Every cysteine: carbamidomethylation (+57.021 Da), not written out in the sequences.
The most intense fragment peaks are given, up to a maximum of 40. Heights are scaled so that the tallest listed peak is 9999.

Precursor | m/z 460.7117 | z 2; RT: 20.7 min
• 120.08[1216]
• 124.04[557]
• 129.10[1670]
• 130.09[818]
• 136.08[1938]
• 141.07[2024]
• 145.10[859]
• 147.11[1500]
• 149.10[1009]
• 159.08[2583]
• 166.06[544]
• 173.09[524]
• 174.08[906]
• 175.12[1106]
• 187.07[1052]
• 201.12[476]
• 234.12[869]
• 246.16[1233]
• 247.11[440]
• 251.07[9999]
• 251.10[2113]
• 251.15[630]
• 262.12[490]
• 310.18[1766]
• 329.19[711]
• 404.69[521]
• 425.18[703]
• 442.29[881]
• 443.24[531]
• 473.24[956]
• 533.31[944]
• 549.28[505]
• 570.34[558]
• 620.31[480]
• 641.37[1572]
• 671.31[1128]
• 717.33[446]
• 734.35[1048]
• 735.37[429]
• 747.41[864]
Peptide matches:
#1 GENFYYK [firm]
Mods: none
Formula: C44H57N9O13
Calculated monoisotopic mass: 919.4076 Da
Bond coverage: 5 of 6
From protein: Papilin (PAPLN, O95428)
Location: 124-130
Species: Homo sapiens
Observed mass: 919.409 Da
Residues the ladder does not order: G1-E2
Identified fragments: y1 at 147.11 | y2 at 310.18 | y3 at 473.24 | y4 at 620.31 | y5 at 734.35 | b2 at 187.07 | y1-H2O at 129.10 | y1-NH3 at 130.09 | y5-NH3 at 717.33 | a2 at 159.08 | internal NFY at 425.18 | immonium F at 120.08 | immonium Y at 136.08

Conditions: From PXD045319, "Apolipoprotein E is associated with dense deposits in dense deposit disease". This one is from Homo sapiens. Conditions of this sample: material: laser-microdissected glomeruli (FFPE kidney biopsy). The proteins underwent trypsin digestion.